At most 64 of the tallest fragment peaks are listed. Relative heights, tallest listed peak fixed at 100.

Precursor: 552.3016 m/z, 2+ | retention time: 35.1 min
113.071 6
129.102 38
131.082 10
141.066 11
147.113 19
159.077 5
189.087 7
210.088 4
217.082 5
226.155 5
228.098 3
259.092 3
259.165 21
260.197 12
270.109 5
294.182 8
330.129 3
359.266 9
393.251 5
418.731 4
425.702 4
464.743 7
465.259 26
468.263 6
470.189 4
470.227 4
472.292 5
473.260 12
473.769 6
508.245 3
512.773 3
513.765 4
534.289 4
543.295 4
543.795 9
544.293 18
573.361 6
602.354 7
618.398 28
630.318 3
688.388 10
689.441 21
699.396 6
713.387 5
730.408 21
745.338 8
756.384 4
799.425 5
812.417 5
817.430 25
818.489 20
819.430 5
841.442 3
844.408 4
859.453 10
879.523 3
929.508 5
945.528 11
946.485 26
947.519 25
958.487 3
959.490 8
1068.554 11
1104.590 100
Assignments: 147.113 = y1 +K; 260.197 = y2 +L; 359.266 = y3 +V; 573.361 = y5 +VD; 688.388 = y6 +D; 817.430 = y7 +E; 945.528 = y8 +K; 159.077 = b2 +GT; 745.338 = b7; 844.408 = b8 +V; 129.102 = y1-H2O; 799.425 = y7-H2O; 141.066 = b2-H2O; 131.082 = a2; 543.295 = precursor-H2O²⁺; 330.129 = int(DVD)
Peptide: GTKEDVDVLK
Probability correct: 0.99
Competing matches: -
Modified residues: none | Monoisotopic mass: 1102.5870 Da | Precursor error: +1.5 ppm | Share of listed intensity explained: 26% | Cleavages seen: 7 of 9 | Residues whose order the peaks leave open: G1-T2, V6-D7
Likely also present: GTEEAPKVFK [z=2] - 294.182 = y2; 393.251 = y3; 618.398 = y5; 812.417 = b8; 947.519 = y8; 959.490 = b9

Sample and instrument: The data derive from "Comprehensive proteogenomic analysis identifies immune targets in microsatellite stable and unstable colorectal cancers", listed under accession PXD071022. The sample originates from Homo sapiens. The sample: material: primary tumor tissue (colon); clinical group: colorectal adenocarcinoma; extract: HLA class I peptides (W6/32 immunoprecipitation). No digest: the peptides were measured without adding a protease. Measured on Orbitrap Ascend.